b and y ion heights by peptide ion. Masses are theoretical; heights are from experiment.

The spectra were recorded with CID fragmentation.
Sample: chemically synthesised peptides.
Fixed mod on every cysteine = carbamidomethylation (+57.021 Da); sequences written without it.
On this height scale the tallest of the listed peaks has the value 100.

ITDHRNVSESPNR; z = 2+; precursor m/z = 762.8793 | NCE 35
[598.300] 100 y10++, [473.247] 11 y4, [1052.512] 8 b9, [902.433] 3 y8,
[655.813] 2 y11++, [689.321] 2 y6, [1350.640] 1 b12, [623.326] 1 b5,
[788.390] 1 y7, [836.437] 1 b7, [706.337] 1 y12++, [386.215] 1 y3,
[675.823] 1 b12++, [737.369] 1 b6, [1139.544] 1 b10, [529.771] 1 y9++,
[602.289] 1 y5, [369.188] 1 b6++, [923.469] 1 b8, [467.225] 1 b4,
[526.760] 1 b9++, [1058.534] 1 y9, [570.276] 1 b10++, [418.722] 1 b7++,
[462.238] 1 b8++, [330.166] 1 b3, [451.720] 1 y8++, [289.162] 1 y2,
[1236.597] 1 b11, [1195.593] 1 y10, [1310.620] 1 y11

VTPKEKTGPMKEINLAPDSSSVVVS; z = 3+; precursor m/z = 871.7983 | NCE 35
[1205.138] 100 b23++, [1155.604] 92 b22++, [1106.070] 28 b21++, [833.963] 22 b15++,
[1207.136] 11 y23++, [975.522] 11 b18++, [947.468] 6 y10, [720.400] 5 b13++,
[1062.554] 5 b20++, [777.421] 4 b14++, [1019.038] 4 b19++, [555.314] 3 b5,
[1254.672] 3 b24++, [876.431] 2 y9, [918.008] 2 b17++, [1060.552] 2 y11,
[841.478] 2 b8, [664.351] 1 y7, [1174.595] 1 y12, [1069.571] 1 b10,
[304.187] 1 y3, [784.456] 1 b7, [683.409] 1 b6, [1094.562] 1 y21++,
[599.337] 1 b11++, [779.378] 1 y8, [915.469] 1 y18++, [403.255] 1 y4,
[1030.041] 1 y20++, [663.858] 1 b12++, [1439.793] 1 b13, [426.271] 1 b4,
[535.289] 1 b10++, [938.531] 1 b9, [1737.957] 1 b16, [298.176] 1 b3,
[1666.920] 1 b15, [1287.679] 1 y13, [342.208] 1 b6++, [577.319] 1 y6,
[490.287] 1 y5, [1416.722] 1 y14, [392.732] 1 b7++, [421.243] 1 b8++,
[1544.817] 1 y15, [1326.709] 1 b12, [278.160] 1 b5++, [1553.836] 1 b14

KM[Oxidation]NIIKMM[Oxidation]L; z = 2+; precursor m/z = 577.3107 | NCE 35
[511.763] 100 b8++, [513.263] 77 y8++, [1025.519] 64 y8, [651.357] 58 y5,
[538.273] 49 y4, [878.484] 41 y7, [616.349] 40 b5, [503.265] 37 b4,
[410.178] 28 y3, [279.137] 28 y2, [744.444] 27 b6, [875.484] 17 b7,
[764.441] 14 y6, [438.246] 10 b7++, [276.138] 9 b2, [390.181] 4 b3,
[372.725] 3 b6++, [326.182] 2 y5++, [1022.520] 1 b8, [252.136] 1 b4++

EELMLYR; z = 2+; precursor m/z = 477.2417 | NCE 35
[451.266] 100 y3, [338.182] 98 y2, [582.307] 26 y4, [695.391] 12 y5,
[348.199] 11 y5++, [175.119] 8 y1, [259.092] 4 b2, [372.177] 2 b3,
[503.217] 2 b4, [616.301] 2 b5, [779.364] 1 b6, [412.720] 1 y6++,
[291.657] 1 y4++, [824.433] 1 y6

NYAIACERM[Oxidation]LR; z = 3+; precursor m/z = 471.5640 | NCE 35
[568.289] 100 y9++, [532.771] 15 y8++, [278.114] 11 b2, [533.272] 10 b5,
[462.235] 6 b4, [349.151] 5 b3, [649.821] 3 y10++, [476.229] 2 y7++,
[440.710] 2 y6++, [435.238] 1 y3, [296.173] 1 y4++, [175.119] 1 y1,
[591.340] 1 y4, [288.203] 1 y2, [693.302] 1 b6, [218.123] 1 y3++,
[822.345] 1 b7, [720.382] 1 y5

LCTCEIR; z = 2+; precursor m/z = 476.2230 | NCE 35
[678.324] 100 y5, [274.122] 32 b2, [419.681] 19 y6++, [288.203] 14 y2,
[577.276] 14 y4, [838.355] 8 y6, [664.243] 6 b5, [417.246] 4 y3,
[175.119] 4 y1, [375.170] 4 b3, [777.327] 3 b6, [289.142] 2 y4++,
[339.666] 1 y5++, [535.200] 1 b4

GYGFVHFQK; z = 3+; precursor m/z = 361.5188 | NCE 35
[431.732] 100 y7++, [221.092] 8 b2, [403.221] 2 y6++, [329.687] 1 y5++,
[425.182] 1 b4, [422.240] 1 y3, [513.264] 1 y8++, [331.158] 1 b6++,
[278.114] 1 b3, [559.299] 1 y4, [147.113] 1 y1, [658.367] 1 y5,
[275.171] 1 y2, [280.153] 1 y4++, [404.692] 1 b7++, [524.250] 1 b5,
[808.378] 1 b7, [138.089] 1 y2++, [661.309] 1 b6

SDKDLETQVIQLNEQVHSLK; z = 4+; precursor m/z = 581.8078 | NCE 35
[704.401] 100 y12++, [654.867] 81 y11++, [546.305] 37 y14+++, [768.431] 29 y13++,
[508.748] 23 b9++, [598.325] 23 y10++, [436.914] 23 y11+++, [459.214] 17 b8++,
[688.315] 17 b6, [395.185] 17 b7++, [818.954] 16 y14++, [589.320] 14 y15+++,
[565.290] 12 b10++, [534.296] 12 y9++, [512.623] 11 y13+++, [917.421] 9 b8,
[477.754] 9 y8++, [708.055] 9 y18+++, [689.011] 8 b18+++, [789.362] 6 b7,
[559.272] 6 b5, [1016.490] 5 b9, [344.661] 4 b6++, [629.320] 4 b11++,
[331.161] 3 b3, [446.188] 3 b4, [484.288] 2 y4, [711.415] 2 y6,
[347.229] 2 y3, [399.219] 2 y10+++, [665.357] 2 y17+++, [883.476] 1 y15++,
[746.397] 1 y19+++, [203.066] 1 b2, [840.457] 1 y7, [726.706] 1 b19+++,
[954.500] 1 y8, [356.211] 1 y6++, [356.533] 1 y9+++, [260.197] 1 y2,
[1067.584] 1 y9, [420.732] 1 y7++, [195.124] 1 y5+++, [871.434] 1 b15++,
[280.140] 1 b5++, [1129.573] 1 b10, [318.838] 1 y8+++, [989.497] 1 b17++,
[292.182] 1 y5++, [997.531] 1 y17++, [1195.643] 1 y10, [1061.579] 1 y18++,
[166.084] 1 b3++, [583.356] 1 y5, [174.118] 1 y3++, [1257.632] 1 b11

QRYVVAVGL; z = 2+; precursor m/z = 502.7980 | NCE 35
[437.251] 100 b8++, [816.473] 86 b7, [408.740] 73 b7++, [717.404] 56 b6,
[189.123] 42 y2, [359.206] 42 b6++, [359.229] 42 y4, [646.367] 26 b5,
[288.192] 21 y3, [873.494] 19 b8, [458.297] 10 y5, [547.299] 10 b4,
[285.167] 2 b2, [720.429] 2 y7, [323.687] 1 b5++, [448.230] 1 b3,
[557.366] 1 y6, [438.769] 1 y8++, [274.153] 1 b4++, [876.530] 1 y8

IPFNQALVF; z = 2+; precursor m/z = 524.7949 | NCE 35
[166.086] 100 y1, [265.155] 85 y2, [883.504] 58 b8, [784.435] 44 b7,
[378.239] 22 y3, [671.351] 20 b6, [358.213] 3 b3, [691.377] 2 y6,
[838.446] 2 y7, [449.276] 2 y4, [935.499] 1 y8, [211.144] 1 b2,
[600.314] 1 b5

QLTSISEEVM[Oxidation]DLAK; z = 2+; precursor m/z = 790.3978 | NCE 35
[1037.482] 100 y9, [950.450] 20 y8, [1338.646] 19 y12, [821.407] 18 y7,
[593.296] 16 y5, [692.365] 15 y6, [1237.598] 11 y11, [1150.566] 10 y10,
[446.261] 8 y4, [543.314] 6 b5, [669.826] 5 y12++, [343.198] 3 b3,
[242.150] 3 b2, [331.234] 3 y3, [1433.683] 3 b13, [1362.646] 3 b12,
[726.369] 2 y13++, [759.388] 2 b7, [1134.535] 2 b10, [987.499] 2 b9,
[1249.562] 2 b11, [630.346] 2 b6, [888.431] 2 b8, [619.303] 2 y11++,
[430.230] 1 b4, [575.787] 1 y10++, [519.245] 1 y9++, [411.207] 1 y7++,
[1451.730] 1 y13

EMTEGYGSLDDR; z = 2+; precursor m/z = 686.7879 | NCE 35
[662.310] 100 y6, [882.395] 52 y8, [825.374] 22 y7, [556.746] 20 y10++,
[605.289] 18 y5, [1112.485] 18 y10, [518.257] 15 y4, [405.173] 14 y3,
[1011.438] 13 y9, [290.146] 9 y2, [548.202] 8 b5, [711.265] 7 b6,
[261.090] 4 b2, [1083.430] 4 b10, [506.223] 3 y9++, [491.181] 3 b4,
[622.267] 3 y11++, [968.403] 2 b9, [855.319] 2 b8, [768.287] 2 b7,
[1198.457] 2 b11, [362.138] 2 b3, [413.190] 1 y7++

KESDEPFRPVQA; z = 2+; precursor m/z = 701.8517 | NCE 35
[814.457] 100 y7, [943.500] 69 y8, [1145.559] 42 y10, [1274.601] 33 y11,
[460.204] 32 b4, [657.328] 25 b11++, [989.469] 24 b8, [589.246] 17 b5,
[414.235] 12 y4, [570.336] 12 y5, [1058.526] 10 y9, [1185.590] 10 b10,
[593.299] 9 b10++, [833.368] 6 b7, [258.145] 5 b2, [717.404] 4 y6,
[345.177] 2 b3, [218.114] 2 y2, [686.299] 2 b6, [495.238] 2 b8++,
[637.804] 1 y11++, [573.283] 1 y10++, [317.182] 1 y3, [1086.521] 1 b9,
[359.206] 1 y6++, [417.187] 1 b7++, [472.253] 1 y8++, [1313.648] 1 b11

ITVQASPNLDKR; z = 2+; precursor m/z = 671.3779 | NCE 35
[829.453] 100 y7, [900.490] 84 y8, [742.421] 81 y6, [303.214] 76 y2,
[564.312] 69 y10++, [514.778] 51 y9++, [614.836] 45 y11++, [1039.542] 36 b10,
[1028.548] 27 y9, [513.303] 18 b5, [600.335] 13 b6, [442.266] 11 b4,
[645.368] 11 y5, [1127.617] 9 y10, [584.322] 8 b11++, [531.325] 7 y4,
[418.241] 6 y3, [1167.637] 5 b11, [811.431] 5 b8, [450.749] 4 y8++,
[924.515] 4 b9, [314.207] 3 b3, [415.230] 3 y7++, [215.139] 3 b2,
[697.388] 1 b7